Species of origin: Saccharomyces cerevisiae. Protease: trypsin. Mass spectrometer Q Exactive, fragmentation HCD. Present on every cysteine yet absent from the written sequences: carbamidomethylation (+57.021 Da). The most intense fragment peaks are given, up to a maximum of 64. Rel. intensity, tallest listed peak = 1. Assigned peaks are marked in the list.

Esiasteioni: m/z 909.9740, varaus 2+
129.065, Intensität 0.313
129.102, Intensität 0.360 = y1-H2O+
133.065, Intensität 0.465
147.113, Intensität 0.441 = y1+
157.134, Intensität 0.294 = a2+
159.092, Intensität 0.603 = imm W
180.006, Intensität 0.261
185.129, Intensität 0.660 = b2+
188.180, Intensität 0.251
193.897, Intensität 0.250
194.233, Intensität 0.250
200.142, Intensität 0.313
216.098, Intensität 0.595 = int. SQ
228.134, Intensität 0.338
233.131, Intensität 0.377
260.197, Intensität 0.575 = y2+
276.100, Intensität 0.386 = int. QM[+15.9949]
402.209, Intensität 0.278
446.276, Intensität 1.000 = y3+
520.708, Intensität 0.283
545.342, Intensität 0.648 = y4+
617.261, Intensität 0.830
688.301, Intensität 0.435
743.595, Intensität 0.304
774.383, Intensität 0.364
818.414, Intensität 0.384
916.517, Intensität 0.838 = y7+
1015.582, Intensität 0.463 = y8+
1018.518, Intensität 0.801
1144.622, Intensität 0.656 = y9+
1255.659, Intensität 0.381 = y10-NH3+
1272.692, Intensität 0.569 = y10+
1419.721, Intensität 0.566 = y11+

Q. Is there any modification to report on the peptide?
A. Yes, the peptide is modified: oxidation on M5.

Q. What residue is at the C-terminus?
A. Lysine, K.

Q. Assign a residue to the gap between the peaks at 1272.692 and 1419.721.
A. Subtraction gives 147.029, which matches the residue mass of methionine (M) with oxidation (147.035).

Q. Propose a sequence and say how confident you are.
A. LASQM[+15.9949]QEVEEIVWLK
ID confidence: 99%

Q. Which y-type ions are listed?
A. y1, y2, y3, y4, y7, y8, y9, y10 and y11.